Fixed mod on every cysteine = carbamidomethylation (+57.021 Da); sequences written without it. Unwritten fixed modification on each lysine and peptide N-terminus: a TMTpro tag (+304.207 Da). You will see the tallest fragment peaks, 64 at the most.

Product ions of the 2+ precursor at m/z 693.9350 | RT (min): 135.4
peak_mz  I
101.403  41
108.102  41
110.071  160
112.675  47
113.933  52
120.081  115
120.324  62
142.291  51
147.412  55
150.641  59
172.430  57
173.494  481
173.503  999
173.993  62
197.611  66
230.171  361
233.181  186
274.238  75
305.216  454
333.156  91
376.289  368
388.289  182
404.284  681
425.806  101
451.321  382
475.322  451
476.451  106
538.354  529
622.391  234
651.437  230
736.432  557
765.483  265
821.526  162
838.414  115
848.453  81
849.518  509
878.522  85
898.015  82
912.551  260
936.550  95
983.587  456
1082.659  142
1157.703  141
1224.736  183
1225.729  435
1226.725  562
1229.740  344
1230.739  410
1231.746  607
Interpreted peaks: 451.321 y1, 538.354 y2, 651.437 y3, 765.483 y4, 912.551 y5, 983.587 y6, 404.284 b1, 475.322 b2, 622.391 b3, 736.432 b4, 849.518 b5, 936.550 b6, 376.289 a1, 821.526 a5, 333.156 int(AFN), 120.081 Imm-F, 305.216 whole tag
Match: VAFNISK
How sure: 99%
Chemical formula: C52[13C]14H109N11[15N]4O16; Explained intensity: 48%; Bond coverage: 6 of 6; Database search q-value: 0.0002; Species: Mus musculus; Observed mass: 1385.855 Da

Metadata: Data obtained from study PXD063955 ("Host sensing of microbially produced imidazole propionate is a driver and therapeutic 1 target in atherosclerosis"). Species sampled: Mus musculus. The proteins underwent trypsin digestion. Tandem mass spectra were obtained on Orbitrap Fusion by means of HCD fragmentation.